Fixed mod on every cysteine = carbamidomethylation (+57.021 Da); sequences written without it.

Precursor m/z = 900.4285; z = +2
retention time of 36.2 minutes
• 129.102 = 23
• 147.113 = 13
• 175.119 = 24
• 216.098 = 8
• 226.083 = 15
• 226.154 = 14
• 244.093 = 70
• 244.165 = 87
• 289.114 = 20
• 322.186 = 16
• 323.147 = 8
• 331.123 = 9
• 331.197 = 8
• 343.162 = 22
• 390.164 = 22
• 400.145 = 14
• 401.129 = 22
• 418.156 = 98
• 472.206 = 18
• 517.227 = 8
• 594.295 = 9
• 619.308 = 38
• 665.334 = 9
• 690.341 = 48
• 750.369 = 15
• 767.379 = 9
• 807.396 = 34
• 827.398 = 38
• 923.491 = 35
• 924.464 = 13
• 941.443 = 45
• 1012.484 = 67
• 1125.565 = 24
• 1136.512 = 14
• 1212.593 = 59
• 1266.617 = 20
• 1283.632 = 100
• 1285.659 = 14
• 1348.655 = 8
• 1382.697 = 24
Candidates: {"SSNEVASLANHASNSSPK": "99%"}
PTMs: none; Mass error: -1.2 ppm; Share of listed intensity explained: 81%; Backbone bonds with an ion: 13 of 17; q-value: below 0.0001; Order not shown by the fragments: S1-N3, S13-S15
Assignments: y13 at 1283.63 | b4 at 418.16 | y2 at 244.17 | internal NE at 244.09 | y10 at 1012.48 | y12 at 1212.59 | y7 at 690.34 | y9 at 941.44 | y6 at 619.31 | y8 at 827.40 | y14 at 1382.70 | y11 at 1125.57 | y1-H2O at 129.10 | b4-NH3 at 401.13 | a4 at 390.16 | internal NEV at 343.16 | y13-NH3 at 1266.62 | b3 at 289.11 | internal NE-H2O at 226.08 | y2-H2O at 226.15 | b4-H2O at 400.15 | y1 at 147.11 | internal SNE at 331.12 | b5 at 517.23 | y3 at 331.20 | internal NE-CO at 216.10 | internal ANH at 323.15

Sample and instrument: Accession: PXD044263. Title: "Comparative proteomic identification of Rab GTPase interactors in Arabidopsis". Sample species: Arabidopsis thaliana. Sample details: strain: Col-0; material: roots; treatment: naphthyl acetic acid; dose: 5 µM; time: 3 days after treatment (17 days growth); medium: 0.3x Murashige and Skoog, 1% sucrose, liquid; extract: anti-GFP co-immunoprecipitation of crosslinked microsomes. The peptides come from proteins digested with trypsin. Instrument of acquisition: Q Exactive.